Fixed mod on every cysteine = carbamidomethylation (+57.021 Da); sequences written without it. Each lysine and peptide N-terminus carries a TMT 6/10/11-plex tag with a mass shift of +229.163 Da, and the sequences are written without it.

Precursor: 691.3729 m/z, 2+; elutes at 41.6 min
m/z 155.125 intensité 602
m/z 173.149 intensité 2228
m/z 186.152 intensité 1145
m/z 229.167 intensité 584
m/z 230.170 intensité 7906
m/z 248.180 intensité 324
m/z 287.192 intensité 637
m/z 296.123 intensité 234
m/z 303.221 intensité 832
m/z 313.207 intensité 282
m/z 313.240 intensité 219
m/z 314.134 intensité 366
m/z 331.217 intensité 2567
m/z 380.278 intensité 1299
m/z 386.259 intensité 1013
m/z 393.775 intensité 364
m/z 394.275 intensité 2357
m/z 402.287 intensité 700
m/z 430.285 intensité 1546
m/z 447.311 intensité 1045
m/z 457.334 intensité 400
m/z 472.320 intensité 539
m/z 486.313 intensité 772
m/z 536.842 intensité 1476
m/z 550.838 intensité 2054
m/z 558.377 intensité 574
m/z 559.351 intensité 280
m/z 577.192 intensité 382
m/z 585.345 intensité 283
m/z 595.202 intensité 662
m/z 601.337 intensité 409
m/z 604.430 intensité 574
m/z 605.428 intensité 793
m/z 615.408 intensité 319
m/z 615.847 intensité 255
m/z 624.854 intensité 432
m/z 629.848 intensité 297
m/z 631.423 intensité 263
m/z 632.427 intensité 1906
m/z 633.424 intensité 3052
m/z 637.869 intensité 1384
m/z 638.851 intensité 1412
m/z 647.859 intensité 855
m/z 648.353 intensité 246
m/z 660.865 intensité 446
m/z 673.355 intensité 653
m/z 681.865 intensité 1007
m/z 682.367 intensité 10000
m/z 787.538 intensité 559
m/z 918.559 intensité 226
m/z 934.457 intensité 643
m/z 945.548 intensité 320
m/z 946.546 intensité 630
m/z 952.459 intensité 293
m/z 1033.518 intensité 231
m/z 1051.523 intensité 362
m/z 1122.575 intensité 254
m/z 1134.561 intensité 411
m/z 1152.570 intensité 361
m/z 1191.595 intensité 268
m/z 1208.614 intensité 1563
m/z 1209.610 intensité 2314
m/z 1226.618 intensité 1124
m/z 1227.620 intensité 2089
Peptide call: TVKP[+15.9949]SECS
Estimated probability: 0.35
Fragment ions:
- whole tag, 230.17
- a1, 303.22
- b1, 331.22
- a2, 402.29
- b2, 430.29
- y5-H2O, 577.19
- y5, 595.20
- b7-H2O++, 629.85
- b7++, 638.85
- parent-H2O++, 682.37
- b3, 787.54
- y6-H2O, 934.46
- y6, 952.46
- y7-H2O, 1033.52
- y7, 1051.52

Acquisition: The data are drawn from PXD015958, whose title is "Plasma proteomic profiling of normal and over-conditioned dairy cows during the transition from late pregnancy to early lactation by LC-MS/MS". Sample origin: Bos taurus. Conditions of this sample: strain: Holstein; material: blood plasma. Peptides were generated by digestion with trypsin. The mass spectrometer used for acquisition was Q Exactive Plus.